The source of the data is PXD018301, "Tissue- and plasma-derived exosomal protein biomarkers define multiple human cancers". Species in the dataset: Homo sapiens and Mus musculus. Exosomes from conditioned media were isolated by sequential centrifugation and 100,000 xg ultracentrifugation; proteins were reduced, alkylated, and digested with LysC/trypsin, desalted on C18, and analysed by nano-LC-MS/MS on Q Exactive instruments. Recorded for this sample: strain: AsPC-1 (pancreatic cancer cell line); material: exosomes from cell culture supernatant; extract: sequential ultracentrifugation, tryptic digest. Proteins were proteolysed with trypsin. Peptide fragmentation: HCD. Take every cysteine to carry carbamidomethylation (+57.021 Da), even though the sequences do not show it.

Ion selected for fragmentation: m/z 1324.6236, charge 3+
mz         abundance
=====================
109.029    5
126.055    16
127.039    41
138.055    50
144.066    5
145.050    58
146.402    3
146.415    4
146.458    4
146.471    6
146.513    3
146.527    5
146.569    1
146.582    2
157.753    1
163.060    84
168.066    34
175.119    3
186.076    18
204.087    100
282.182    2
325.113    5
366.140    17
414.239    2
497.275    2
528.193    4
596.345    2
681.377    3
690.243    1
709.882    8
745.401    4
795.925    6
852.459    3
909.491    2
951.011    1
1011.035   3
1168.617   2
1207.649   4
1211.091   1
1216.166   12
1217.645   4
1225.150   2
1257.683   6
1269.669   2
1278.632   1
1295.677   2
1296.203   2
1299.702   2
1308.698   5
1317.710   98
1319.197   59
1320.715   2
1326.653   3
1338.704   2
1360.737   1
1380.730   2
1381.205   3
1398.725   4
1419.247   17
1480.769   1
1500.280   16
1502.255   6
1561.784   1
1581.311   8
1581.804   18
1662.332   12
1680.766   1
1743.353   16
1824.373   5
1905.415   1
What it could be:
1. VSINTVN[+1540.5285]LTAGPQVMEVTVFRR (90%)
Precursor error: +3.8 ppm | Share of listed intensity explained: 54% | Bonds covered: 9 of 21 | Source protein: Transmembrane glycoprotein NMB (Gpnmb, Q99P91) | Protein positions: 194-215 | Organism: Mus musculus
Matched peaks: HexNAc fragment = 138.055; HexNAc fragment = 144.066; HexNAc-2H2O = 168.066; y1 = 175.119; HexNAc-H2O = 186.076; HexNAc = 204.087; b3-H2O = 282.182; HexHexNAc = 366.140; b4 = 414.239; b5-H2O = 497.275; Hex2HexNAc = 528.193; b6-H2O = 596.345; y11++ = 681.377; y12++ = 709.882; y13++ = 745.401; y14++ = 795.925; y15++ = 852.459; y16++ = 909.491; Y0++ = 1216.166; b13 = 1295.677; Y1++ = 1317.710; Y2++ = 1419.247; Y3++ = 1500.280; Y4++ = 1581.311; Y4++ isotope = 1581.804; Y5++ = 1662.332